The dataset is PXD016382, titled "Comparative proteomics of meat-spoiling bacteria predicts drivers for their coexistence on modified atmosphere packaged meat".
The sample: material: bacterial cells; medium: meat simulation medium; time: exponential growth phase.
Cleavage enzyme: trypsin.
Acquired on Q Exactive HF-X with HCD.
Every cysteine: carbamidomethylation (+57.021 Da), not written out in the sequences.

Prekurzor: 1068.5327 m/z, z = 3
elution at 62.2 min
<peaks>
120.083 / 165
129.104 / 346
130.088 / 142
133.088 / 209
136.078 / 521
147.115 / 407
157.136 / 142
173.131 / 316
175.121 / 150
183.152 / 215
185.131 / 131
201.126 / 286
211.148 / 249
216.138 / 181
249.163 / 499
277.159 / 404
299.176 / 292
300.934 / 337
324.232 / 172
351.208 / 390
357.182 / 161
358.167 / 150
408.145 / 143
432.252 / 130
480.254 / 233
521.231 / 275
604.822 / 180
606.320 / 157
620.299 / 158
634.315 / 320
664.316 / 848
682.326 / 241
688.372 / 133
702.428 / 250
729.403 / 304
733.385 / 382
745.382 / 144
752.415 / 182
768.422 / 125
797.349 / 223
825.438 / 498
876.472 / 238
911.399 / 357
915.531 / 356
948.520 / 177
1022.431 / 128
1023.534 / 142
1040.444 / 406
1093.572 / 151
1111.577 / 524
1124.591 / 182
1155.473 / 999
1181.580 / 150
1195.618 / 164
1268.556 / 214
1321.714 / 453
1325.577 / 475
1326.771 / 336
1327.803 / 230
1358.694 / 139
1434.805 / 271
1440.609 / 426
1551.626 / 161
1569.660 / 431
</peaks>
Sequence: LYEDLVSKYPIISIEDGLDENDW[+15.9949]EGFK (prob. 0.90)
Modifications: oxidation on W23
Formula: C146H215N31O50
Error: +16.5 ppm
Intensity explained: 72%
Cleavages seen: 21 of 26
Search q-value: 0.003
From protein: Enolase (eno, A0A2R7ZY60)
Protein's organism: Carnobacterium divergens
Observed mass: 3202.576 Da
Order not shown by the fragments: L1-Y2, E3-D4, S7-K8, S13-I14, G25-F26
Peak labels: {"120.08": "Imm-F", "129.10": "y1-H2O", "130.09": "y1-NH3", "136.08": "Imm-Y", "147.12": "y1", "173.13": "int(IS-CO)", "183.15": "int(PI-CO)", "201.13": "int(IS)", "211.15": "int(PI)", "216.14": "int(SK)", "249.16": "a2", "277.16": "b2", "324.23": "int(PII)", "351.21": "y3", "358.17": "int(EDL)", "408.15": "int(YED)", "480.25": "y4", "521.23": "b4", "604.82": "b10++", "606.32": "a5", "634.32": "b5", "664.32": "y5-H2O", "682.33": "y5", "733.39": "b6", "752.42": "b13-H2O++", "797.35": "y6", "911.40": "y7", "948.52": "b8", "1022.43": "y8-H2O", "1040.44": "y8", "1093.57": "b9-H2O", "1111.58": "b9", "1155.47": "y9", "1195.62": "b21-NH3++", "1268.56": "y10", "1321.71": "b11", "1325.58": "y11", "1434.81": "b12", "1440.61": "y12", "1551.63": "y13-H2O", "1569.66": "y13"}